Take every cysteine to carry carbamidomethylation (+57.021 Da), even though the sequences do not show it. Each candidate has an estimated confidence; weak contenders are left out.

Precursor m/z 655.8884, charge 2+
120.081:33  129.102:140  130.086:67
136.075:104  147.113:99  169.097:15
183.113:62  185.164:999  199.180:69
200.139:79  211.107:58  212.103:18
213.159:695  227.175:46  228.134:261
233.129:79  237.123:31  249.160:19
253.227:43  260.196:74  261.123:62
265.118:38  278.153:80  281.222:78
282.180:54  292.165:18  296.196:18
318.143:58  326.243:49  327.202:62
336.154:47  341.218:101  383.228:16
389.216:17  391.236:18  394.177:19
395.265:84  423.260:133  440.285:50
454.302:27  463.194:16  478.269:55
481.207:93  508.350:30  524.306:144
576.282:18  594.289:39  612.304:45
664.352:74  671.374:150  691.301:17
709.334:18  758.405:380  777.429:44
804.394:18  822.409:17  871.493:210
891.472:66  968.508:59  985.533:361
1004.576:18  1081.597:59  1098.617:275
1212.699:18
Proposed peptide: VLLNLSFTYLK
Match confidence: 99%
PTMs: none | Molecular formula: C64H103N13O16 | Mass error: -1.8 ppm | Matched intensity: 77% | Backbone bonds with an ion: 9 of 10 | From protein: Inactive peptidyl-prolyl cis-trans isomerase FKBP6 (FKBP6, O75344) | Position in protein: 221-231 | Taxon: Homo sapiens | Precursor neutral mass: 1309.762 Da | Order not fixed by the main ion series: V1-L2
Fragment annotation:
147.113 → y1+ +K
260.196 → y2+ +L
423.260 → y3+ +Y
524.306 → y4+ +T
671.374 → y5+ +F
758.405 → y6+ +S
871.493 → y7+ +L
985.533 → y8+ +N
1098.617 → y9+ +L
213.159 → b2+ +VL
326.243 → b3+ +L
440.285 → b4+ +N
129.102 → y1-H2O+
130.086 → y1-NH3+
968.508 → y8-NH3+
1081.597 → y9-NH3+
185.164 → a2+
199.180 → LL-CO internal
200.139 → LN-CO internal
227.175 → LL internal
228.134 → LN internal
237.123 → TY-CO internal
265.118 → TY internal
318.143 → SFT-H2O internal
336.154 → SFT internal
341.218 → LLN internal
454.302 → LLNL internal
120.081 → Imm-F
136.075 → Imm-Y

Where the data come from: Sample from Homo sapiens. The spectra were recorded with HCD fragmentation.